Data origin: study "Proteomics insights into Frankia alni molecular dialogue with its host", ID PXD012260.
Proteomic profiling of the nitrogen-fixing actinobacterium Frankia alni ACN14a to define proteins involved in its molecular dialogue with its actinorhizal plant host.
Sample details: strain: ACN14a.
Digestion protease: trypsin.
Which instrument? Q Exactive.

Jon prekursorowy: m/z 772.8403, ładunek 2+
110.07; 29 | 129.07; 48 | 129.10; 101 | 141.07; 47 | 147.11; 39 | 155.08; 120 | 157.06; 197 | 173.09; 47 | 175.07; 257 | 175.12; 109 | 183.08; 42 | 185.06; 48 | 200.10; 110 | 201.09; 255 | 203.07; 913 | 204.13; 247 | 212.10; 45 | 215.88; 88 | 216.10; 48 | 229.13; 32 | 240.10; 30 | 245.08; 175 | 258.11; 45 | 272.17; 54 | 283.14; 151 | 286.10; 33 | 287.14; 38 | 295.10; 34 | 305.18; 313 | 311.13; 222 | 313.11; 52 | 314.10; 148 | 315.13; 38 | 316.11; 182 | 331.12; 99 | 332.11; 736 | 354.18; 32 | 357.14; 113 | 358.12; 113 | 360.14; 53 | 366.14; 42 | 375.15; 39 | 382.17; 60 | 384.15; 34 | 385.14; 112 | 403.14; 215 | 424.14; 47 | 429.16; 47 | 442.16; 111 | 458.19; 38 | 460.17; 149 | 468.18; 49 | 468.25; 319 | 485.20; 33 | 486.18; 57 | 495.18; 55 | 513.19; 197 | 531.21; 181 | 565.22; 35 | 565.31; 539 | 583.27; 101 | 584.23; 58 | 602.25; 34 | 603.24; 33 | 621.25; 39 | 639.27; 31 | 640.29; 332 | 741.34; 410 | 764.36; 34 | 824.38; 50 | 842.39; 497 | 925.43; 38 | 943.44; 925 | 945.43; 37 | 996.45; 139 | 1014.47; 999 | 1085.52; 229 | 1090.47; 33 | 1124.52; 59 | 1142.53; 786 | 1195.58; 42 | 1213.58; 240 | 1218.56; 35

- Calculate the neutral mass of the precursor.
  Taking the proton mass 1.00728 off the m/z and then multiplying by 2 gives 1543.666 Da.

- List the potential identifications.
  SDEAGAATTTGDYTGK
How sure: 0.99
Alternative assignments: none in contention

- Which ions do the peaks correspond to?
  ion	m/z
internal AG	129.07
y1-H2O	129.10
y1	147.11
internal AT-H2O	155.08
internal AT	173.09
a2	175.07
internal EA-H2O	183.08
b2-H2O	185.06
internal AGA	200.10
internal EA	201.09
b2	203.07
y2	204.13
internal EAG-H2O	240.10
internal DE	245.08
internal EAG	258.11
y3	305.18
b3-H2O	314.10
internal DEA	316.11
b3	332.11
a4	375.15
b4-H2O	385.14
b4	403.14
b5-H2O	442.16
b5	460.17
y4	468.25
b6-H2O	513.19
b6	531.21
y5	583.27
b7-H2O	584.23
b7	602.25
y6	640.29
y7	741.34
y8-H2O	824.38
y8	842.39
y9-H2O	925.43
y9	943.44
y10	1014.47
y12-H2O	1124.52
y12	1142.53
y13	1213.58

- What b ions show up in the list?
  b2, b3, b4, b5, b6 and b7.

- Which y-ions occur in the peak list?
  y1, y2, y3, y4, y5, y6, y7, y8, y9, y10, y12 and y13.

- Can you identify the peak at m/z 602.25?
  The identity of the m/z 602.25 peak is b7: the first 7 residues (SDEAGAA), charge 1+.

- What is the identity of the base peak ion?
  m/z 1014.47 = y10; the last 10 residues (ATTTGDYTGK), charge 1+.